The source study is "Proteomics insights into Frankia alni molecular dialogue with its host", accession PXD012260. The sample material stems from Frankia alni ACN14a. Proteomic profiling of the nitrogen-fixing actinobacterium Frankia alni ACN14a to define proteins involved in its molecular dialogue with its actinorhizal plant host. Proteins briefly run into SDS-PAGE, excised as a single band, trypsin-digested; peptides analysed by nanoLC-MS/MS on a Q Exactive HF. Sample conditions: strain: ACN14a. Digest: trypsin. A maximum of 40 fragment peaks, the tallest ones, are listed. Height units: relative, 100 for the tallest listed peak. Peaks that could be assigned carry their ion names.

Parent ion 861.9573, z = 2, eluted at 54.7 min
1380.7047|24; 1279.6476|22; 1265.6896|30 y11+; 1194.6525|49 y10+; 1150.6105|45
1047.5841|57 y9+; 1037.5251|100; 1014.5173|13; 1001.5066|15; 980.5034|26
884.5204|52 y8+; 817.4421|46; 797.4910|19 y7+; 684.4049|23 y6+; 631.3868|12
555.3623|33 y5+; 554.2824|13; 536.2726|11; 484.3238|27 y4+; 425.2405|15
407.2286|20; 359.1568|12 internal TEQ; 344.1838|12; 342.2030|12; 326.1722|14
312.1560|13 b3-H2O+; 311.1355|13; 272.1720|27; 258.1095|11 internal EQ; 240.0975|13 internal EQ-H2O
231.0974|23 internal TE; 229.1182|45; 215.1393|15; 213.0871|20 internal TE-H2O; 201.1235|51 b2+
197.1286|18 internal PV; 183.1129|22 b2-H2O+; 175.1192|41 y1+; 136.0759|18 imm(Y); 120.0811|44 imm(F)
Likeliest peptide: VTEQAFYSLEAPVLR (0.99)
Chemical formula: C79H123N19O24; Monoisotopic mass: 1721.8988 Da; Mass error: +0.7 ppm; Explained intensity: 54%; Backbone bonds with an ion: 10 of 14; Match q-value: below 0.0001; Protein match: Pyruvate dehydrogenase E1 component, beta subunit (FRAAL0070, Q0RUI7); Location: 309-323; Taxon: Frankia alni; Neutral mass: 1721.900 Da; Stretches of unproven order: V1-T2, E3-Q4, P12-L14